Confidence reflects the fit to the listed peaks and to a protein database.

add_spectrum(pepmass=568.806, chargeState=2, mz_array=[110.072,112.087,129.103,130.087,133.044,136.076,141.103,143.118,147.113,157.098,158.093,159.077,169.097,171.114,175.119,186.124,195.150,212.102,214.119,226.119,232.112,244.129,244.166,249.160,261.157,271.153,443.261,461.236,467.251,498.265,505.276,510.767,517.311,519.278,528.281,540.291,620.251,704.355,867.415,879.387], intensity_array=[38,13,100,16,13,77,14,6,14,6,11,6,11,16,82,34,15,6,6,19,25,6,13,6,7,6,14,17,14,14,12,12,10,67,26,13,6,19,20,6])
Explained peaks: 129.103 (y1-18) | 136.076 (imm(Y)) | 867.415 (y7) | 704.355 (y6) | 461.236 (y4) | 130.087 (y1-17) | 171.114 (b2) | 147.113 (y1) | 261.157 (y2) | 244.129 (y2-17) | 143.118 (a2)
Suggested sequence: IGVYDKAENK - 0.90
PTMs: none; Elemental formula: C50H81N13O17; Calculated mass: 1135.5873 Da; Cleavages seen: 6 of 9; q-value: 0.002; Taxon: Neurospora crassa; Order taken from the database: I1-G2, D5-K6, A7-E8

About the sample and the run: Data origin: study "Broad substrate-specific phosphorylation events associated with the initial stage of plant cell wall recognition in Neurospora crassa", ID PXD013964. Sample: Neurospora crassa. Conditions of this sample: strain: FGSC 2489; genotype: wild type; medium: Vogel's salts, pre-grown on 2% sucrose; treatment: cellobiose; dose: 0.5%; time: 2 minute. The digest was prepared with trypsin. The measurements were made on Q Exactive.